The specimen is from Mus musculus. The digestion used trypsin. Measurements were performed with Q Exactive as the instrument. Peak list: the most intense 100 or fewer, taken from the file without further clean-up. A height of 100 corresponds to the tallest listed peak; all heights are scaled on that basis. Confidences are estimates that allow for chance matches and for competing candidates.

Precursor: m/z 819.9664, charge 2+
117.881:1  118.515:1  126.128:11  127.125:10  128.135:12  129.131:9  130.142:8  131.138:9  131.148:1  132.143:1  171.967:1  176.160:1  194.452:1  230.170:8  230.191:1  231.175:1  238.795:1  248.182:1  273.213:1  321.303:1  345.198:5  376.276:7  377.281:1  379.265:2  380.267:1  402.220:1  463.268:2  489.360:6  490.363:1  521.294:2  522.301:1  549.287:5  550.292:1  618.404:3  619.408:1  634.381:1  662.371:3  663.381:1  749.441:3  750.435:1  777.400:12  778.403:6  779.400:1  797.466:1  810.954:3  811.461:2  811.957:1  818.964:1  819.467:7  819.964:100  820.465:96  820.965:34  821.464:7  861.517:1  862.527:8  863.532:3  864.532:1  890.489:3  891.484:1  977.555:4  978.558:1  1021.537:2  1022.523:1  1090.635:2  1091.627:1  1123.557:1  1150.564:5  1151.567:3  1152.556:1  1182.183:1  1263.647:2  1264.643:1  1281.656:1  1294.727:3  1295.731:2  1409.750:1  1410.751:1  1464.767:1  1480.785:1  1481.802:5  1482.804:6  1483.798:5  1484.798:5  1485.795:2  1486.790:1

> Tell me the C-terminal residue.
The residue is lysine (K).

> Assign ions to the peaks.
reporter 126.128
reporter 127.125
reporter 128.135
reporter 129.131
reporter 130.142
reporter 131.138
reporter 131.148
reporter iso1 132.143
whole tag 230.170
whole tag iso1 231.175
b1+ 345.198
y1+ 376.276
y1+ iso1 377.281
b2+ 402.220
y2+ 489.360
y2+ iso1 490.363
a3+ 521.294
a3+ iso1 522.301
b3+ 549.287
b3+ iso1 550.292
y3+ 618.404
y3+ iso1 619.408
a4+ 634.381
b4+ 662.371
y4+ 749.441
b5+ 777.400
b5+ iso1 778.403
b5+ iso2 779.400
precursor-H2O++ 810.954
precursor-H2O++ iso1 811.461
precursor-H2O++ iso2 811.957
precursor++ 819.964
precursor++ iso1 820.465
precursor++ iso2 820.965
precursor++ iso3 821.464
y5+ 862.527
y5+ iso1 863.532
y5+ iso2 864.532
b6+ 890.489
y6+ 977.555
y6+ iso1 978.558
y7+ 1090.635
b8+ 1150.564
b8+ iso1 1151.567
b9+ 1263.647
b9+ iso1 1264.643
y9+ 1294.727
y9+ iso1 1295.731

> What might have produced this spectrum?
(tmt)-DGFIDLMELK(tmt)
How sure: very high
Alternatives: -

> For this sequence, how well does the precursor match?
The error is +4.8 ppm, given a calculated m/z of 819.9625.

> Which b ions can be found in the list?
b1, b2, b3, b4, b5, b6, b8 and b9.